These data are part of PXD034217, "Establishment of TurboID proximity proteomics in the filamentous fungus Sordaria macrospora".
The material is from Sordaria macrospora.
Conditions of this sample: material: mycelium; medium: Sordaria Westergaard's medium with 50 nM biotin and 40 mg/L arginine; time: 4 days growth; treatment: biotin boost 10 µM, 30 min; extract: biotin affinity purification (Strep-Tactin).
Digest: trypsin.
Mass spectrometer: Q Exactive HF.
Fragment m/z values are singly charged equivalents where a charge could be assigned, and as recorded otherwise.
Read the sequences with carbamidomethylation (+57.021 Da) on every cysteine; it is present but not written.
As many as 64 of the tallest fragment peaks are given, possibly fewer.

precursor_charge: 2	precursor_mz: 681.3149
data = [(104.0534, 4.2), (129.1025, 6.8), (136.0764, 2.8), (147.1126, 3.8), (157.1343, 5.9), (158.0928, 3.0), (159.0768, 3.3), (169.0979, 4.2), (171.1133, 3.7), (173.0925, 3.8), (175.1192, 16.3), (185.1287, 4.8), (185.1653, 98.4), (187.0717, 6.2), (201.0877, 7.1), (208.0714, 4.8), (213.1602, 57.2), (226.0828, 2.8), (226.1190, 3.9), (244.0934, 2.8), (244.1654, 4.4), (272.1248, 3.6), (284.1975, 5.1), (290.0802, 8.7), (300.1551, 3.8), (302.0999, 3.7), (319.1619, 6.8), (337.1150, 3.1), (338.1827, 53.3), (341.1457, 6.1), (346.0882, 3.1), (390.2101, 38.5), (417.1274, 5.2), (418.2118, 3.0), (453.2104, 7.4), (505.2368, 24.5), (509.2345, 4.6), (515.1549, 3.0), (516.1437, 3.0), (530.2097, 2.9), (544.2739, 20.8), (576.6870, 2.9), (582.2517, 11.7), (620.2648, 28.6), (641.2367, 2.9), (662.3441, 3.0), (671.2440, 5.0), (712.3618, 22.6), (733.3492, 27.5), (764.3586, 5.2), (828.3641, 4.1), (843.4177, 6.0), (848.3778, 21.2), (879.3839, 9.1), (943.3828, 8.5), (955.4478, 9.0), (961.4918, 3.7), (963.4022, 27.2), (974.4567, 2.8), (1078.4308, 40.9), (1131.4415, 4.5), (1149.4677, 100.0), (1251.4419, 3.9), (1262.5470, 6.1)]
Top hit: VLADDDLDDGSAR (0.99)
Mods: none
Monoisotopic mass: 1360.6107 Da
Share of listed intensity explained: 65%
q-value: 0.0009
From protein: CDC48 protein (SMACR_00109, A0A8S8ZNS3)
Protein positions: 91-103
Organism: Sordaria macrospora
Observed mass: 1360.615 Da
Specificity: one end was not made by the enzyme
Residues the ladder does not order: G10-A12
Fragment ions: {"175.1192": "y(1) +R", "390.2101": "y(4) +GSA", "505.2368": "y(5) +D", "620.2648": "y(6) +D", "733.3492": "y(7) +L", "848.3778": "y(8) +D", "963.4022": "y(9) +D", "1078.4308": "y(10) +D", "1149.4677": "y(11) +A", "1262.5470": "y(12) +L", "213.1602": "b(2) +VL", "284.1975": "b(3) +A", "158.0928": "y(1)-NH3", "185.1653": "a(2)", "157.1343": "int LA-CO", "159.0768": "int SA", "185.1287": "int LA", "187.0717": "int AD", "300.1551": "int LAD", "302.0999": "int ADD", "346.0882": "int DDD", "417.1274": "int ADDD"}